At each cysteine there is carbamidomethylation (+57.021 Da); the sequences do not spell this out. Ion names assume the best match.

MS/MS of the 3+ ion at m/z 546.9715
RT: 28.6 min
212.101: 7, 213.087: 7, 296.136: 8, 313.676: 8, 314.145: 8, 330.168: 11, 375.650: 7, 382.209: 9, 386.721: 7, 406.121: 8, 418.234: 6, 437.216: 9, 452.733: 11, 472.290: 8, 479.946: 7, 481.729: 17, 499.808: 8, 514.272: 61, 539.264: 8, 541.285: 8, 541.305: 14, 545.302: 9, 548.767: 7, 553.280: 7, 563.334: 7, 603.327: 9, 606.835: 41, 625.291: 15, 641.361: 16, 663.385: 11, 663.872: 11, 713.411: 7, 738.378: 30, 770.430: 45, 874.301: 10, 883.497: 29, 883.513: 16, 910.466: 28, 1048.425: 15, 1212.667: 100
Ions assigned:
mz,ion
296.136,b_3-H2O
314.145,b_3
330.168,int(ISE)
514.272,b_5
541.285,precursor-NH3+++
603.327,b_12-NH3++
606.835,y_11++
625.291,b_6-H2O
663.385,y_12++
713.411,y_6
738.378,b_7-H2O
770.430,y_7
883.513,y_8
1212.667,y_11
Top hit: QGQISELIGAKPQNR
Certainty: 0.90
PTMs: none; Precursor error: +4.7 ppm; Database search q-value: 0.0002; Neutral mass: 1637.893 Da; Order not fixed by the main ion series: Q1-Q3, E6-L7, A10-R15

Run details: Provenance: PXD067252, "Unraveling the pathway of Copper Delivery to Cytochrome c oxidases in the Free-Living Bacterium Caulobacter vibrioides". Sample from Caulobacter vibrioides NA1000. Sample details: strain: NA1000; material: whole cells. Peptides were generated by digestion with trypsin. MS/MS acquired on timsTOF Pro.